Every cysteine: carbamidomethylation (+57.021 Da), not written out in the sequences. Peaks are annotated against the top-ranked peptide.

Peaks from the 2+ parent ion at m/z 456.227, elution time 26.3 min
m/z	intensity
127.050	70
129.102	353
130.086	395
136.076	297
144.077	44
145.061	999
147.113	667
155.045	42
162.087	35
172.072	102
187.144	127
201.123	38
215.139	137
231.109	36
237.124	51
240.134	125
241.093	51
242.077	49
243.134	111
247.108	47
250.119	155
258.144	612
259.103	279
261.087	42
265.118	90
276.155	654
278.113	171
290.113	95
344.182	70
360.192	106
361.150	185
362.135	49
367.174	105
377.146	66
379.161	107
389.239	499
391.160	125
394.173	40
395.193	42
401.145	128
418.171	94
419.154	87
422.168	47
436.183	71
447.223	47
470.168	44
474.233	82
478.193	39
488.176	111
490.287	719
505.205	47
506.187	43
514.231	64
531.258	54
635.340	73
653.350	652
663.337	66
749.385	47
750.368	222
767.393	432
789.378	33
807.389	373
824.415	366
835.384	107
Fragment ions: 147.113 y1 +K | 276.155 y2 +E | 389.239 y3 +I | 490.287 y4 +T | 653.350 y5 +Y | 767.393 y6 +N | 824.415 y7 +G | 145.061 b2 +SG | 259.103 b3 +N | 422.168 b4 +Y | 129.102 y1-H2O | 130.086 y1-NH3 | 258.144 y2-H2O | 635.340 y5-H2O | 749.385 y6-H2O | 750.368 y6-NH3 | 807.389 y7-NH3 | 127.050 b2-H2O | 241.093 b3-H2O | 242.077 b3-NH3 | 505.205 b5-H2O | 506.187 b5-NH3 | 231.109 a3 | 394.173 a4 | 447.223 precursor-H2O++ | 144.077 GN-CO internal | 172.072 GN internal | 187.144 TI-CO internal | 215.139 TI internal | 237.124 YT-CO internal | 243.134 IE internal | 247.108 YT-H2O internal | 250.119 NY-CO internal | 265.118 YT internal | 278.113 NY internal | 344.182 TIE internal | 361.150 NYT-H2O internal | 379.161 NYT internal | 436.183 GNYT internal | 136.076 immonium Y
Top hit: SGNYTIEK
Conf.: 0.99
PTMs: none
Monoisotopic mass: 910.4396 Da
Matched intensity: 84%
Source protein: Protein 4.1 homolog isoform X1 (LOC113494423, A0A7E5VJS5)
Location: 2653-2660
Species: Trichoplusia ni

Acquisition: The sample comes from Trichoplusia ni. The sample: strain: High Five cells; material: purified recombinant human UBR4/KCMF1/CALM1 complex with copurified insect proteins; extract: HisTrap affinity and size-exclusion purification. Proteolytic enzyme: trypsin. The fragmentation method was HCD, and the measurements were made on Orbitrap Exploris 480.